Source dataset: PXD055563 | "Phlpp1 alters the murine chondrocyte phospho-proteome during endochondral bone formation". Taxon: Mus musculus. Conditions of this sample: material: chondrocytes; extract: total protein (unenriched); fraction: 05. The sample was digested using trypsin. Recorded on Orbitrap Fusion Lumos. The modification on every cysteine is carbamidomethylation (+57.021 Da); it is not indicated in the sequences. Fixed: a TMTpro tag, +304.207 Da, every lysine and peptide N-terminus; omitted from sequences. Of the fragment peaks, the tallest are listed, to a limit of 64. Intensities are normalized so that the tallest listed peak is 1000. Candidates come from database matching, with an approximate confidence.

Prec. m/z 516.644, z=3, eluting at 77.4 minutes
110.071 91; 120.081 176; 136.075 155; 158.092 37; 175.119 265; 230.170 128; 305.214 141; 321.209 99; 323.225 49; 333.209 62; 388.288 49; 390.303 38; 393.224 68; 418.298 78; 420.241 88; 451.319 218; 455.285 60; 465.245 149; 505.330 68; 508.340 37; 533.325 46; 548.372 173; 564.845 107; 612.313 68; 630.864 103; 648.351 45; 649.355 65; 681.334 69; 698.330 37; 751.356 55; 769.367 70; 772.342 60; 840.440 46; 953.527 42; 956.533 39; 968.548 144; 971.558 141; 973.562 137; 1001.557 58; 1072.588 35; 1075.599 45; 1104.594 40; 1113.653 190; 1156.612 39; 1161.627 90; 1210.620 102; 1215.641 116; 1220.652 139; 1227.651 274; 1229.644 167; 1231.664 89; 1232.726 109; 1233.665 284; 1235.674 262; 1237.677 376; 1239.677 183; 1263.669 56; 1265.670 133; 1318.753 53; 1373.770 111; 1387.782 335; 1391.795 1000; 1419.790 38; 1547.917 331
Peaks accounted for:
m/z 120.08: immonium F
m/z 158.09: y1-NH3
m/z 175.12: y1
m/z 305.21: whole tag
m/z 420.24: b1
m/z 455.29: b3^2+
m/z 564.85: y7^2+
m/z 630.86: b6^2+
m/z 1113.65: b5
m/z 1547.92: precursor
Putative peptide: DKGFGFIR
Confidence: 0.90
Alternative assignments: none in contention
Formula: C60[13C]14H116N14[15N]4O17
Calculated monoisotopic mass: 1546.9117 Da
Intensity explained: 18%
Bonds covered: 5 of 7
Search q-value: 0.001
Protein match: Non-POU domain-containing octamer-binding protein (Nono, Q99K48)
Position in protein: 110-117
Residues whose order the peaks leave open: K2-G3, F4-G5